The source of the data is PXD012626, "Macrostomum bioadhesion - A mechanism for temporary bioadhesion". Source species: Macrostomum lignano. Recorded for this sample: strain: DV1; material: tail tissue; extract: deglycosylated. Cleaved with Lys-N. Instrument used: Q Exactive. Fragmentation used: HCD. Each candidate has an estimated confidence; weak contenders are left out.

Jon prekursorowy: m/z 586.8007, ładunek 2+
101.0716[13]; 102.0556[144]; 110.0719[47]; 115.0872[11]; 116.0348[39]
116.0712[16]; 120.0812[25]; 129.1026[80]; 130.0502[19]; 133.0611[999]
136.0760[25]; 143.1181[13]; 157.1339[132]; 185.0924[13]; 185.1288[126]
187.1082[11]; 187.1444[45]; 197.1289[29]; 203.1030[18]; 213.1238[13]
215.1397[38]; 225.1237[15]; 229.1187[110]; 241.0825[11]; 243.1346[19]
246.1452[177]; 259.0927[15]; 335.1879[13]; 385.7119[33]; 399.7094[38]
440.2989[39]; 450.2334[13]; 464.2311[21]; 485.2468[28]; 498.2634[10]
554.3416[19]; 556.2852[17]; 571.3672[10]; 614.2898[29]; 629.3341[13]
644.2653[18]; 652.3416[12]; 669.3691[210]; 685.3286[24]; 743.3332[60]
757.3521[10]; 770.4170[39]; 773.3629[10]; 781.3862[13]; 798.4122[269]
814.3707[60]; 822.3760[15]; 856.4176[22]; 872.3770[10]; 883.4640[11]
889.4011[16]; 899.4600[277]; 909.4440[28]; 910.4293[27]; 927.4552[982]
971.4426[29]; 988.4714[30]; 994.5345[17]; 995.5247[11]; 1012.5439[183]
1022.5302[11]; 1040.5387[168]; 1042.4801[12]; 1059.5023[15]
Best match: LAVRNDEELN (0.99)
Backbone bonds with an ion: 9 of 9
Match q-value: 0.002
Marked peaks: 133.06 -> y1+, 927.46 -> b8+, 899.46 -> a8+, 798.41 -> b7+, 669.37 -> b6+, 1012.54 -> a9+, 246.15 -> y2+, 1040.54 -> b9+, 102.06 -> Imm-E, 157.13 -> a2+, 185.13 -> b2+, 229.12 -> y2-NH3+, 770.42 -> a7+, 440.30 -> b4+, 116.03 -> y1-NH3+, 399.71 -> b7++, 215.14 -> internal EL-CO, 988.47 -> y8+, 971.44 -> y8-NH3+, 485.25 -> internal VRND, 909.44 -> b8-H2O+, 910.43 -> b8-NH3+, 464.23 -> b8++, 554.34 -> b5+, 243.13 -> internal EL, 889.40 -> y7+, 1059.50 -> y9+, 259.09 -> internal EE, 225.12 -> internal EL-H2O, 335.19 -> b6++, 781.39 -> b7-NH3+, 652.34 -> b6-NH3+, 1042.48 -> y9-NH3+, 1022.53 -> b9-H2O+, 241.08 -> internal EE-H2O, 872.38 -> y7-NH3+